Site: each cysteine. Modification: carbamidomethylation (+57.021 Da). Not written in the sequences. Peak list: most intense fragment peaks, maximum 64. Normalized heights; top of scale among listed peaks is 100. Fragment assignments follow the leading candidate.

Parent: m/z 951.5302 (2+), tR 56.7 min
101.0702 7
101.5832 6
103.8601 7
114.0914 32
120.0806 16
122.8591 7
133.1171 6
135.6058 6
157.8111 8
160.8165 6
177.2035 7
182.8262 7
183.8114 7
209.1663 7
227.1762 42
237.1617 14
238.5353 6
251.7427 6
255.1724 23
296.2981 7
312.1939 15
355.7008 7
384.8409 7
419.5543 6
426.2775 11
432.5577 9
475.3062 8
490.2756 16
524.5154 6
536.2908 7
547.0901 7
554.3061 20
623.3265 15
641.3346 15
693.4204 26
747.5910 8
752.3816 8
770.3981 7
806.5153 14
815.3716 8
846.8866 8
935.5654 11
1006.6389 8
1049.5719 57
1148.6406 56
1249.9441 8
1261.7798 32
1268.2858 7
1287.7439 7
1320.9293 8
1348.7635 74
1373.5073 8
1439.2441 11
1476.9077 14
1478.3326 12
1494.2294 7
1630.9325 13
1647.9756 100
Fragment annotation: 475.3062 y4, 693.4204 y6, 1049.5719 y9, 1148.6406 y10, 1348.7635 y12, 255.1724 b2, 312.1939 b3, 554.3061 b5, 641.3346 b6, 237.1617 b2-H2O, 536.2908 b5-H2O, 623.3265 b6-H2O, 114.0914 a1, 227.1762 a2, 101.0702 immonium Q, 120.0806 immonium F
Leading candidate: [Acetyl]-VIGNQSLVNELAFTARK (confidence 0.90)
Modifications: acetylation on the N-terminus
Theoretical neutral mass: 1901.0371 Da
Mass error: +4.6 ppm
Protein: Delta(3,5)-Delta(2,4)-dienoyl-CoA isomerase, mitochondrial (ECH1, Q13011)
Neutral mass: 1901.046 Da
Order not fixed by the main ion series: V1-I2, N4-Q5, N9-L11, A12-F13, T14-K17

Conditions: Material from Homo sapiens was analysed. Enzyme: trypsin. Ions fragmented via HCD.